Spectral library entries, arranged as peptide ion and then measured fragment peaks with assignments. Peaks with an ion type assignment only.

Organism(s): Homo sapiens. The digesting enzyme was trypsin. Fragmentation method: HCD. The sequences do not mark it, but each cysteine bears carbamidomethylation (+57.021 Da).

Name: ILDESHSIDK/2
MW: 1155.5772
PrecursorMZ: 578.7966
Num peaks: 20
102.06 7 Imm-E
110.07 24 Imm-H
129.10 30 y1-18
130.09 12 y1-17
147.11 27 y1
199.18 84 a2
227.18 26 b2
262.14 13 y2
342.20 9 b3
462.26 13 y4
465.71 19 y8(2+)
522.25 46 y9(2+)
599.31 8 y5
686.35 18 y6
782.36 6 b7
815.38 18 y7
912.40 8 y8-18
930.42 100 y8
1010.47 7 b9
1043.50 36 y9
Estimated probability: 0.99

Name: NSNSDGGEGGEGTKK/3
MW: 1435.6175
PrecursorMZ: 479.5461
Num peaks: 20
102.06 39 Imm-E
129.10 100 y1-18
130.09 34 y1-17
147.11 53 y1
174.09 36 a2
185.06 12 b2-17
202.08 48 b2
244.09 13 internal-GGE
299.10 14 b3-17
338.68 19 y7(2+)
416.21 25 internal-EGTK
433.28 21 y4
460.23 47 y10(2+)
517.74 22 y11(2+)
561.26 32 y12(2+)
619.34 13 y6
661.79 14 y14(2+)
676.36 53 y7
805.40 12 y8
919.44 20 y10
Estimated probability: 0.99

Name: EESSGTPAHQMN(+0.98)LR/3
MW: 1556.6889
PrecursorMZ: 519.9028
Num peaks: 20
110.07 12 Imm-H
231.10 31 a2
241.08 40 b2-18
259.09 14 b2
288.20 100 y2
328.11 14 b3-18
400.20 24 y6(2+)
484.24 90 y8(2+)
534.27 12 y4
534.77 11 y9(2+)
554.27 34 y10-18(2+)
563.27 20 y10(2+)
597.79 12 y11-18(2+)
606.79 30 y11(2+)
641.30 10 y12-18(2+)
650.31 32 y12(2+)
662.33 27 y5
799.39 22 y6
870.42 14 y7
967.47 33 y8
Estimated probability: 0.99

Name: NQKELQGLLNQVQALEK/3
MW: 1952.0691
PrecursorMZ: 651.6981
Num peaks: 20
129.10 100 y1-18
130.09 29 y1-17
147.11 42 y1
157.13 21 internal-AL-28
185.13 26 internal-AL
226.08 20 b2-17
243.11 33 b2
258.14 28 y2-18
299.17 20 internal-LQG
389.24 21 y3
460.28 37 y4
500.25 20 b4
571.31 29 y5-17
588.33 34 y5
669.39 20 y6-18
687.40 51 y6
781.38 27 b7-17
798.41 36 b7
911.50 28 b8
929.50 65 y8
Estimated probability: 0.99

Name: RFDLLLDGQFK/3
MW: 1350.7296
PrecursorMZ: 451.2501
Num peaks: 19
101.07 10 Imm-Q
120.08 42 Imm-F
129.10 19 y1-18
130.09 12 y1-17
147.11 20 y1
186.09 9 internal-GQ
201.12 7 internal-DL-28
229.12 8 internal-DL
294.18 25 y2
301.11 15 internal-DGQ
414.20 7 internal-LDGQ
419.20 100 b3
479.26 29 y4
504.29 8 a4
532.29 94 b4
594.29 53 y5
617.38 22 a5
645.37 62 b5
707.37 30 y6
Estimated probability: 0.99